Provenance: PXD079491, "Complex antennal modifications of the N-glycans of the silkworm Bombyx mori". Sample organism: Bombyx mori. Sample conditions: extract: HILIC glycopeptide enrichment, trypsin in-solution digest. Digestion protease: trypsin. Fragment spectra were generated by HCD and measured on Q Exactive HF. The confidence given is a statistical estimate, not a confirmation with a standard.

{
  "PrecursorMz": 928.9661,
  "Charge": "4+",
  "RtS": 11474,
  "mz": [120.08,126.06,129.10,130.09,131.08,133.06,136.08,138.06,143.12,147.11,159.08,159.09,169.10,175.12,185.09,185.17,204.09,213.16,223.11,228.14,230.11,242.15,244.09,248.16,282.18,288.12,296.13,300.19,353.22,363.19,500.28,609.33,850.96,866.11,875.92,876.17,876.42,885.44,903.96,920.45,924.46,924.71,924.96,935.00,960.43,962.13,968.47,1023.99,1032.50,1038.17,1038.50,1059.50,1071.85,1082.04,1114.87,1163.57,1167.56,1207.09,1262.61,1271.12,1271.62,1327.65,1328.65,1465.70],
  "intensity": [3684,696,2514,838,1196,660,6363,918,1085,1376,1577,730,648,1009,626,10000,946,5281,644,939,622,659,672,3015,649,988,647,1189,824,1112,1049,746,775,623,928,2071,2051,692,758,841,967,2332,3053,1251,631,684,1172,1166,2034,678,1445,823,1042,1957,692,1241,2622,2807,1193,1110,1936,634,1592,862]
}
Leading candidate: LVSAETTQDNLQSYVQEEIVHGEKEFEFVDTK - 0.99
PTMs: none
Theoretical neutral mass: 3711.7792 Da
Precursor error: +15.1 ppm
Bonds covered: 21 of 31
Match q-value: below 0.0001
Protein: Titin-like protein (Bmtitin1, Q8T102)
Location: 2678-2709
Organism: Bombyx mori
Neutral mass: 3711.835 Da
Order not fixed by the main ion series: L1-V2, T7-N10, E18-V20, E23-E25, F26-E27, F28-V29
Fragment assignments: 147.11 y(1) | 248.16 y(2) | 363.19 y(3) | 609.33 y(5) | 885.44 y(7) | 1271.62 y(10) | 1328.65 y(11) | 1465.70 y(12) | 903.96 y(15)^2+ | 968.47 y(16)^2+ | 1032.50 y(17)^2+ | 1082.04 y(18)^2+ | 1163.57 y(19)^2+ | 1207.09 y(20)^2+ | 1271.12 y(21)^2+ | 1038.17 y(26)^3+ | 1071.85 y(27)^3+ | 1114.87 y(28)^3+ | 1167.56 y(30)^3+ | 875.92 y(30)^4+ | 213.16 b(2) | 300.19 b(3) | 500.28 b(5) | 1059.50 b(10) | 129.10 y(1)-H2O | 130.09 y(1)-NH3 | 1023.99 y(17)-NH3^2+ | 1262.61 y(21)-NH3^2+ | 282.18 b(3)-H2O | 353.22 b(4)-H2O | 185.17 a(2) | 924.46 parent-H2O^4+ | 924.71 parent-NH3^4+ | 131.08 internal-SA-CO | 159.08 internal-SA | 228.14 internal-NL | 230.11 internal-TQ | 242.15 internal-LQ | 244.09 internal-QD | 288.12 internal-SAE | 120.08 imm F | 136.08 imm Y | 876.17 y(30)^4+ M+1 | 876.42 y(30)^4+ M+2 | 924.96 parent-NH3^4+ M+1 | 1038.50 y(26)^3+ M+1